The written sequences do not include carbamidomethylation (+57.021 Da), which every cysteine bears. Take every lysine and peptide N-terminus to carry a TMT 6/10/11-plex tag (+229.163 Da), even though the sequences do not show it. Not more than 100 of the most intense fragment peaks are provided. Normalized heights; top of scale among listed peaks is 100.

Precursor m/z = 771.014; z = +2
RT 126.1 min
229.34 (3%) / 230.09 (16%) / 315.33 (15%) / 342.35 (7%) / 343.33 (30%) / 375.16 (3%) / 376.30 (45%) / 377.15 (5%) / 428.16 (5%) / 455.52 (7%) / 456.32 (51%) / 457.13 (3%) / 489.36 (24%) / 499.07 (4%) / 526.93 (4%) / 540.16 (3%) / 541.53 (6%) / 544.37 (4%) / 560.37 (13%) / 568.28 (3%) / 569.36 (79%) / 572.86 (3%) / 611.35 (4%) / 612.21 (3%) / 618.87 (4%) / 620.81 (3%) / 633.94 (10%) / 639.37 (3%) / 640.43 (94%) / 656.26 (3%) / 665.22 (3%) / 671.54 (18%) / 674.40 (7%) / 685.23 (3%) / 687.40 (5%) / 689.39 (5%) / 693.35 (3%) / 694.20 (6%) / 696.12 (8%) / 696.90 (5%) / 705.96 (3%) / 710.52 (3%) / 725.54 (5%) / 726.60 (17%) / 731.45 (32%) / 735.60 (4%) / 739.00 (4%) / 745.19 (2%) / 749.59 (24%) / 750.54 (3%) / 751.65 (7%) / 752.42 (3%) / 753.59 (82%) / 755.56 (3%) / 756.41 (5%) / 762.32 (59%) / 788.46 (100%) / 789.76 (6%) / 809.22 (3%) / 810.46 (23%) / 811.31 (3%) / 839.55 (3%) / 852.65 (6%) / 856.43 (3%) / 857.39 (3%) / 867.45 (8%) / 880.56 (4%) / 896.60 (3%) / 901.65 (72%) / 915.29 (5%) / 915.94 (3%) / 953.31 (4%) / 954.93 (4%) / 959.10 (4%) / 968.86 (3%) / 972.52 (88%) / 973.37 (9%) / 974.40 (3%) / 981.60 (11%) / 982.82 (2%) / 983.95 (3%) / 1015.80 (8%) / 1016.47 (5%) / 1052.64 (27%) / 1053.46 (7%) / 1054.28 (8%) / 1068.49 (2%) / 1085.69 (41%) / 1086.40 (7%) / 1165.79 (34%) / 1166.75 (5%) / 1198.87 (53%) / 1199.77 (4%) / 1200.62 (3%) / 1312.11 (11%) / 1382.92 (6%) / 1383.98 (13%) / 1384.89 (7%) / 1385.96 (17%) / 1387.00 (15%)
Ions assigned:
376.30: y1 +K
489.36: y2 +I
560.37: y3 +A
674.40: y4 +N
731.45: y5 +G
788.46: y6 +G
901.65: y7 +L
972.52: y8 +A
1085.69: y9 +I
1198.87: y10 +L
343.33: b1 +I
456.32: b2 +L
569.36: b3 +I
640.43: b4 +A
753.59: b5 +L
810.46: b6 +G
867.45: b7 +G
981.60: b8 +N
1052.64: b9 +A
1165.79: b10 +I
735.60: b5-H2O
315.33: a1
725.54: a5
839.55: a7
762.32: parent-H2O++
377.15: y1 M+1
457.13: b2 M+1
811.31: b6 M+1
973.37: y8 M+1
1053.46: b9 M+1
1166.75: b10 M+1
1199.77: y10 M+1
Proposed peptides: {"ILIALGGNAIK": "99%"}
Monoisotopic mass: 1540.0118 Da
Matched intensity: 73%
Source protein: Carbamate kinase (PAPYR_6208, A0ABQ8UFR7)
Organism: Paratrimastix pyriformis
Precursor neutral mass: 1540.013 Da

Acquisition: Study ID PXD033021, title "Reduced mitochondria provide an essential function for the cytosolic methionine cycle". The sample was sourced from Paratrimastix pyriformis. Sample conditions: material: cells; tmt channels: differential centrifugation subcellular fractions (LOPIT). The digesting enzyme was trypsin. Measured on Orbitrap Fusion (CID). Fragments were measured at unit resolution, so match them within 0.5 m/z.